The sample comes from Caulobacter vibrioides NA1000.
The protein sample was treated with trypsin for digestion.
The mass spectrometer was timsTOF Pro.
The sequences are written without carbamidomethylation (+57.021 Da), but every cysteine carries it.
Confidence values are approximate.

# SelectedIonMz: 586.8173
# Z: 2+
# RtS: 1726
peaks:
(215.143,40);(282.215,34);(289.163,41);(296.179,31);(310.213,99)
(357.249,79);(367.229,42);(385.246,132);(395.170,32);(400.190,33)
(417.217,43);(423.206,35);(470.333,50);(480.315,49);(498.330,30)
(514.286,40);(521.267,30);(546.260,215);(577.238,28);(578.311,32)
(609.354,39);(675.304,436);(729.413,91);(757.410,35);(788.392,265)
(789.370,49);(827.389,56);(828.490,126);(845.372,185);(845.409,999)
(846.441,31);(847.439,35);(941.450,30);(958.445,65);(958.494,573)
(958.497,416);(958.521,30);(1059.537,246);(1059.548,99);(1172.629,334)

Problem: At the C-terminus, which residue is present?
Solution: Arginine [R].

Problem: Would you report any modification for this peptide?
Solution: No reportable modification.

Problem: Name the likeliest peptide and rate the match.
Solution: ITIGLEEQNR
Match confidence: very strong, 99%

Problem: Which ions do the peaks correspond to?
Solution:
- y2 +NR, 289.163
- y3 +Q, 417.217
- y4 +E, 546.260
- y5 +E, 675.304
- y6 +L, 788.392
- y7 +G, 845.409
- y7(2+), 423.206
- y8 +I, 958.497
- y9 +T, 1059.548
- b2 +IT, 215.143
- b4 +IG, 385.246
- b5 +L, 498.330
- y3-NH3, 400.190
- y7-H2O, 827.389
- y8-NH3, 941.450
- y9-H2O(2+), 521.267
- b3-H2O, 310.213
- b4-H2O, 367.229
- b5-H2O, 480.315
- b6-H2O, 609.354
- a4, 357.249
- a5, 470.333
- prec-NH3(2+), 578.311
- prec, 1172.629

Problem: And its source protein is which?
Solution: Histidinol-phosphate aminotransferase 1 (hisC1, Q9A671), residues 338 to 347.

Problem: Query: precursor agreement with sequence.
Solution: Theoretical m/z 586.8171; mass error +0.3 ppm.